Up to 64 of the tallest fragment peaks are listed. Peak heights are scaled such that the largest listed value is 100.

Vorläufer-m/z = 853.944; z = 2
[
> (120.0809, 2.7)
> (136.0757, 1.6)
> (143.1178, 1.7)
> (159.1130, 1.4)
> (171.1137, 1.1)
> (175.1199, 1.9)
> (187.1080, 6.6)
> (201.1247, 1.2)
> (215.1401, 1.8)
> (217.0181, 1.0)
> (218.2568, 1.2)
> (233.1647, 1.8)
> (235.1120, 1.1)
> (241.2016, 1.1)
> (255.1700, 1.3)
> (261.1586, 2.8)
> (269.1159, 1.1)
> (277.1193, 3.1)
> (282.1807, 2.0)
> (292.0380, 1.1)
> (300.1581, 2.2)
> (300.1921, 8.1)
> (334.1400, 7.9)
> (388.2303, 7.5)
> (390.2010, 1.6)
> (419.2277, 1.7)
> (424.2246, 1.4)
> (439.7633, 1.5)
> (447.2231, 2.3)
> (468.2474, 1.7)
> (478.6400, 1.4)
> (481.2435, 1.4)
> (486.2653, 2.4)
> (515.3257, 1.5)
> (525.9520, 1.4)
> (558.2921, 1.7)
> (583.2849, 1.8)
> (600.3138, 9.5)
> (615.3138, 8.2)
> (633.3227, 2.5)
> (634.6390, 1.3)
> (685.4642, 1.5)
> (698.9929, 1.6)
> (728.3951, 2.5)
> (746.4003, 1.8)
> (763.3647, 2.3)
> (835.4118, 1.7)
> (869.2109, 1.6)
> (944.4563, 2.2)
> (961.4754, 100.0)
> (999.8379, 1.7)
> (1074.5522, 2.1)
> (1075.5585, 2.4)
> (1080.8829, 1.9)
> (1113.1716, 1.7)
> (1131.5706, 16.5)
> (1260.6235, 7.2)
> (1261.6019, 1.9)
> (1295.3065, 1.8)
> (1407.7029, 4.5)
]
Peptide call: SVLFEGIPTYPDVNR 99%
Organism: Homo sapiens; Observed mass: 1705.873 Da; Residues whose order the peaks leave open: S1-V2, P8-T9, P11-D12, V13-N14
What each peak is:
120.0809: Imm-F
136.0757: Imm-Y
143.1178: int(GI-CO)
159.1130: a2
171.1137: int(GI)
175.1199: y1
187.1080: b2
233.1647: int(LF-CO)
261.1586: int(LF)
277.1193: int(FE)
282.1807: b3-H2O
300.1581: int(EGI)
300.1921: b3
334.1400: int(FEG)
388.2303: y3
390.2010: int(LFE)
447.2231: int(LFEG)
481.2435: y8++
558.2921: b5-H2O
583.2849: y5-NH3
600.3138: y5
615.3138: b6-H2O
633.3227: b6
728.3951: b7-H2O
746.4003: b7
763.3647: y6
944.4563: y8-NH3
961.4754: y8
1074.5522: y9
1075.5585: y9 iso1
1131.5706: y10
1260.6235: y11
1407.7029: y12

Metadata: The sample was sourced from Homo sapiens. The fragmentation method was HCD.